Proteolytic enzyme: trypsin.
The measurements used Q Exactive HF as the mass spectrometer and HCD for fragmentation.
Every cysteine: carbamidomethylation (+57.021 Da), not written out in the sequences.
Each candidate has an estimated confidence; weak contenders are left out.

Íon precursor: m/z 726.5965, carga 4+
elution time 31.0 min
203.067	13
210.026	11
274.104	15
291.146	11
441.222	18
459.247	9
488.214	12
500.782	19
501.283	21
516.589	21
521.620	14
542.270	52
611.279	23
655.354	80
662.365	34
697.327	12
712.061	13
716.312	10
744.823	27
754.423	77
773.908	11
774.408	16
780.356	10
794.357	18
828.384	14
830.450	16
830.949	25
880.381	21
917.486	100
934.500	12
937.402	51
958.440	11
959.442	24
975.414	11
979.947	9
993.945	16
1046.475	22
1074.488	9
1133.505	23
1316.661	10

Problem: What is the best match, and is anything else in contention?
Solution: SDAESKGYHVGDGQGVGDNIYVITHER
Assignment confidence: secure

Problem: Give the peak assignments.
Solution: 917.49 y7 | 655.35 y5 | 754.42 y6 | 542.27 y4 | 937.40 b19(2+) | 744.82 b15(2+) | 880.38 b18(2+) | 794.36 b16(2+) | 441.22 y3 | 993.95 b20(2+) | 274.10 b3 | 203.07 b2 | 488.21 b9(2+) | 975.41 b9 | 1316.66 y11 | 716.31 b14(2+) | 459.25 y7(2+) | 1074.49 b10

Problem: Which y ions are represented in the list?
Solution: y3, y4, y5, y6, y7 and y11.

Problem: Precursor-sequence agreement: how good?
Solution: Using the theoretical m/z of 726.5943, one obtains an error of +3.0 ppm.

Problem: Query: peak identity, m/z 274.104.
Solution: That peak, m/z 274.104, is b3: the first 3 residues (SDA), charge 1+.

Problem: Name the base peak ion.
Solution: m/z 917.486 = y7; the last 7 residues (YVITHER), charge 1+.